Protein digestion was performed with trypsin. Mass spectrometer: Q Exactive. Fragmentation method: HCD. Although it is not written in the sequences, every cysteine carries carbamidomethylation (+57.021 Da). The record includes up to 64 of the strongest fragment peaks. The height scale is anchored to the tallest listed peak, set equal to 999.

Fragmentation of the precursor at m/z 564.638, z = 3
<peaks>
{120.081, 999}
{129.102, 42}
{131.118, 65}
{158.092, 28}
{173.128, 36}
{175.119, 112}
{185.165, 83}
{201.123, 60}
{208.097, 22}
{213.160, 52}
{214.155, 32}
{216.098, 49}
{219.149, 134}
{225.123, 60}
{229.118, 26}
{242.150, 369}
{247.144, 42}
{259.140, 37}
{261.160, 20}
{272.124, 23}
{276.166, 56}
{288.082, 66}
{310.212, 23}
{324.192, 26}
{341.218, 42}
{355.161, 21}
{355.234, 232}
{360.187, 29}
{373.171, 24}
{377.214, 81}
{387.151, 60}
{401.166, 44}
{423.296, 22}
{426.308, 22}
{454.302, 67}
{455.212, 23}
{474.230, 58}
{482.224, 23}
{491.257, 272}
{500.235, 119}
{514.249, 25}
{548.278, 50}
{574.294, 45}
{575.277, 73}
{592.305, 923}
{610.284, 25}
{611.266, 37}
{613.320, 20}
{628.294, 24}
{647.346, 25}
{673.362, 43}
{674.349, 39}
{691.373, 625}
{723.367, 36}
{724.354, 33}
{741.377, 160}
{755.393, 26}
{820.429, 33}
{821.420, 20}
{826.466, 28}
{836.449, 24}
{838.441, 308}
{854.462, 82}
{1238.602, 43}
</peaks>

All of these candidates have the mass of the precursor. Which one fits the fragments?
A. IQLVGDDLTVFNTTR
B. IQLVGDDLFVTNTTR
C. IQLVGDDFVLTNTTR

(B)

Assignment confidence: very high, 99%
Fragment assignments: 120.081 imm F, 158.092 y1-NH3, 173.128 int. VT-CO, 175.119 y1, 185.165 int. LV-CO, 201.123 int. VT, 213.160 int. LV, 214.155 a2, 216.098 int. TN, 219.149 int. FV-CO, 225.123 b2-NH3, 229.118 int. DL, 242.150 b2, 247.144 int. FV, 259.140 y2-NH3, 261.160 int. LF, 272.124 int. VGD, 276.166 y2, 288.082 int. GDD, 341.218 int. QLV, 355.234 b3, 360.187 y3-NH3, 377.214 y3, 387.151 int. VGDD, 401.166 int. GDDL, 426.308 a4, 454.302 b4, 474.230 y4-NH3, 491.257 y4, 574.294 y5-H2O, 575.277 y5-NH3, 592.305 y5, 673.362 y6-H2O, 674.349 y6-NH3, 691.373 y6, 723.367 b7-H2O, 724.354 b7-NH3, 741.377 b7, 820.429 y7-H2O, 821.420 y7-NH3, 826.466 a8, 836.449 b8-H2O, 838.441 y7, 854.462 b8, 1238.602 y11